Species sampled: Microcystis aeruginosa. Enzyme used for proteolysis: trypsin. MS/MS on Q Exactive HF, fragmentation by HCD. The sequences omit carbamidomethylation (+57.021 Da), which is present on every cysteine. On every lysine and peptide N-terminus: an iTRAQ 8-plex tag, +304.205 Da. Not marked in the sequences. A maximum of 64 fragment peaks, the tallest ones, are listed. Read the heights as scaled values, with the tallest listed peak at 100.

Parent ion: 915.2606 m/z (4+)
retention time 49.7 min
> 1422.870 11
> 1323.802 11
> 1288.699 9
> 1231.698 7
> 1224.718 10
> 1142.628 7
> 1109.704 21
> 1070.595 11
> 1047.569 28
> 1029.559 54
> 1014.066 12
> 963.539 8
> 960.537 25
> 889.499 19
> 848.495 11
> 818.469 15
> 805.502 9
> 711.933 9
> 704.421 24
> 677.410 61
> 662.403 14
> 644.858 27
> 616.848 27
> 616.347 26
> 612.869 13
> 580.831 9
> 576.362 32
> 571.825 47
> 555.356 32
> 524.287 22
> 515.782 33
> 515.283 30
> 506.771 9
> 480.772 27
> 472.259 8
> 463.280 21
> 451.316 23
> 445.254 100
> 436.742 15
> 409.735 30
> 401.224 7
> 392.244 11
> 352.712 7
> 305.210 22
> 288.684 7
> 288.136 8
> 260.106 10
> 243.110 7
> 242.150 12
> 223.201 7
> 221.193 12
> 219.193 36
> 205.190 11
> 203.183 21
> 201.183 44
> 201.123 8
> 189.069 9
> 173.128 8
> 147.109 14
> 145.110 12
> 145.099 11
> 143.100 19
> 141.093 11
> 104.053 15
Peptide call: SALQNAASIAGMVLTTECIVVDKPEK [0.99]
Modifications: only the fixed ones
Elemental formula: C138[13C]21H273N40[15N]3O49S2
Error: -3.2 ppm
Explained intensity: 48%
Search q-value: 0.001
Protein: Chaperonin GroEL (groEL1, B0JUI2)
Taxon: Microcystis aeruginosa
Measured neutral mass: 3657.013 Da
Order taken from the database: I9-A10, M12-V13, T16-E17, C18-I19, P24-E25
Marked peaks: immonium M (104.053), int. SI-CO (173.128), int. GM (189.069), int. SI (201.123), int. LQ (242.150), int. QN (243.110), int. AGM (260.106), int. GMV (288.136), tag ion (305.210), b1 (392.244), y1 (451.316), b2 (463.280), int. CIVV (472.259), y4^2+ (555.356), b3 (576.362), y5^2+ (612.869), y6^2+ (662.403), y3 (677.410), b4 (704.421), y7^2+ (711.933), b5 (818.469), y9^2+ (848.495), b6 (889.499), b7 (960.537), y11^2+ (963.539), y12^2+ (1014.066), b8-H2O (1029.559), b8 (1047.569), y13^2+ (1070.595), y4 (1109.704), b9-H2O (1142.628), b10 (1231.698), b11 (1288.699), y6 (1323.802), y7 (1422.870)